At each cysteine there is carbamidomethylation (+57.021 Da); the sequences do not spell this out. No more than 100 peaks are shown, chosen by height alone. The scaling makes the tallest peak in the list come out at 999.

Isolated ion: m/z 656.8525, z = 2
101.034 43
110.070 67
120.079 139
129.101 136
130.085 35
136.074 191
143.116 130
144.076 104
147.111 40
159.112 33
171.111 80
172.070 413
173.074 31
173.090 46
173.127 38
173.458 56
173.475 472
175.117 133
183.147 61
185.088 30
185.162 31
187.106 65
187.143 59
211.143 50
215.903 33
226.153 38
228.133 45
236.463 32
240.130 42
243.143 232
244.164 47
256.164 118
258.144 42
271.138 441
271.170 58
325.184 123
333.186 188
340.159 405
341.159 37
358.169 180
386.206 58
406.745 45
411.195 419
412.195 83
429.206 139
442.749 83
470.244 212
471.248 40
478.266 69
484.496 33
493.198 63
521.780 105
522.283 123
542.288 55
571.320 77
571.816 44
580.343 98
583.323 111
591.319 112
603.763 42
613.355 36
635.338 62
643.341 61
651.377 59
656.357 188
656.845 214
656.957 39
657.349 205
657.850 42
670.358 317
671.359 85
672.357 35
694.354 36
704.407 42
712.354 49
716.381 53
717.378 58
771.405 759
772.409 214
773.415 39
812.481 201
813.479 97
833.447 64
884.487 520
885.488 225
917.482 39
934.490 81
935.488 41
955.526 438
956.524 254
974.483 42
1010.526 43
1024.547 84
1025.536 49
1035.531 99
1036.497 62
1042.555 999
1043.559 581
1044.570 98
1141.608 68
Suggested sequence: (carb)-GAVSALTSLHGTR (prob. 85%)
Mods: carbamylation on the N-terminus
Formula: C54H93N19O19
Monoisotopic mass: 1311.6895 Da
Matched intensity: 72%
Cleavages seen: 11 of 12
Measured neutral mass: 1311.690 Da
Order taken from the database: G11-T12
Matched peaks: 175.12 is y1, 333.19 is y3, 470.24 is y4, 583.32 is y5, 670.36 is y6, 771.41 is y7, 386.21 is y7 2+, 884.49 is y8, 442.75 is y8 2+, 955.53 is y9, 478.27 is y9 2+, 1042.56 is y10, 521.78 is y10 2+, 571.32 is y11 2+, 101.03 is b1, 172.07 is b2, 271.14 is b3, 358.17 is b4, 429.21 is b5, 542.29 is b6, 643.34 is b7, 1024.55 is y10-H2O, 1025.54 is y10-NH3, 340.16 is b4-H2O, 411.20 is b5-H2O, 712.35 is b8-H2O, 144.08 is a2, 243.14 is a3, 656.85 is precursor 2+, 143.12 is AV-CO internal, 159.11 is VS-CO internal, 171.11 is AV internal, 187.11 is VS internal, 258.14 is AVS internal, 110.07 is H immonium, 173.07 is b2 isotope, 341.16 is b4-H2O isotope, 412.20 is b5-H2O isotope, 471.25 is y4 isotope, 522.28 is y10 2+ isotope, 657.35 is precursor 2+ isotope, 657.85 is precursor 2+ 2nd isotope, 671.36 is y6 isotope, 672.36 is y6 2nd isotope, 772.41 is y7 isotope, 773.42 is y7 2nd isotope, 885.49 is y8 isotope, 956.52 is y9 isotope, 1043.56 is y10 isotope, 1044.57 is y10 2nd isotope

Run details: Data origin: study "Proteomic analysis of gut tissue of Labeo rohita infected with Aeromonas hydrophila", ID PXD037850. The sample is from Labeo rohita. Sample conditions: material: intestine tissue; treatment: vehicle (PBS injection); time: 48 hours post infection. The protease here was trypsin. Instrument: Orbitrap Fusion; fragmentation: HCD.